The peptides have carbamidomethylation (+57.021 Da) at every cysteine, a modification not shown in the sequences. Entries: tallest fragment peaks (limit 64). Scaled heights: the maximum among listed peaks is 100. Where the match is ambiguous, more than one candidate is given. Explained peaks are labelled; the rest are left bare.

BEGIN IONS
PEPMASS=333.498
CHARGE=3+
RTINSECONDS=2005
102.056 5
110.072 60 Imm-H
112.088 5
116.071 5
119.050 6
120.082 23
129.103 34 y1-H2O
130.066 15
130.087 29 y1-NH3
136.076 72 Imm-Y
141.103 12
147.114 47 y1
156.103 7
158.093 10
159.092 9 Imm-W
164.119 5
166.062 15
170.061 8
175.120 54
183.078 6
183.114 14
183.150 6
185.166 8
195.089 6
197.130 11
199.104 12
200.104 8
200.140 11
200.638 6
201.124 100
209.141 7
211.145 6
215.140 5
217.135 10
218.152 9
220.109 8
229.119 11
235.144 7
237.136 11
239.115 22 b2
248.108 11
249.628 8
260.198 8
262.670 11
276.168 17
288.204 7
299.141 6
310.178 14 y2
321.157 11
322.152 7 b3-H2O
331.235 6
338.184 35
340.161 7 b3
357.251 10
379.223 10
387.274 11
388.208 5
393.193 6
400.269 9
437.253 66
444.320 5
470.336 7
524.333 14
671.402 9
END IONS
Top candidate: THTWYYK
Confidence in the match: strong, 85%
Other contenders: none close
Mods: none | Theoretical neutral mass: 997.4658 Da | Explained intensity: 30% | Cleavages seen: 4 of 6 | Source protein: Fet31p (FET31, A0A1D8PPE2) | Order taken from the database: T1-H2, W4-Y5

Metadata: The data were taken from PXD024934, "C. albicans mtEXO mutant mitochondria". Organism(s): Candida albicans. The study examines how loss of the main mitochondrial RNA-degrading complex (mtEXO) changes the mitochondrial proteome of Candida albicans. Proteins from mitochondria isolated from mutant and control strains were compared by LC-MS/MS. Protease for the digest: trypsin. Spectra were acquired by HCD fragmentation; the instrument was LTQ Orbitrap Elite.